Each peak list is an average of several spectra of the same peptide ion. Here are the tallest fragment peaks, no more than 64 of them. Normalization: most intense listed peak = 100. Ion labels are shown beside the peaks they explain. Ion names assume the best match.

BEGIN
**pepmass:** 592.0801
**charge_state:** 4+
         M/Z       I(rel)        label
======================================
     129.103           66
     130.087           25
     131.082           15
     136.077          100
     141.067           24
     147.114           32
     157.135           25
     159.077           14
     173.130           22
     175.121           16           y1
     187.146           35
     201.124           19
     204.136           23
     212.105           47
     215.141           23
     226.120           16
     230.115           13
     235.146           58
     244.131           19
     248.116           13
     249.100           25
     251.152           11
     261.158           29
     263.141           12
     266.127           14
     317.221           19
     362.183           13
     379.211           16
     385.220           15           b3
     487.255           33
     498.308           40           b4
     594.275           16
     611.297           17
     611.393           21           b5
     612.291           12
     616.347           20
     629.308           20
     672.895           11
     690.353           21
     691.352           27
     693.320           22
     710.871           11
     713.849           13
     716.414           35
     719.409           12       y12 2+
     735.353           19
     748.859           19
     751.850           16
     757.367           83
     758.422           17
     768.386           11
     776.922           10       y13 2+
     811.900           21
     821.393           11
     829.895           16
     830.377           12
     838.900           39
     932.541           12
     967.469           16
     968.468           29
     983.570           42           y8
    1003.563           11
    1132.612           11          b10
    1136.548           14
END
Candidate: RVELITTDGFLHPNQVLKER (prob. 0.90)
PTMs: none
Elemental formula: C105H173N31O31
Explained intensity: 11%
Cleavages seen: 8 of 19
From protein: Pantothenate kinase (coaA, P0A6I3)
Protein positions: 120-139
Protein's organism: Escherichia coli

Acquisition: The sample was prepared from Escherichia coli. The fragments were produced by HCD.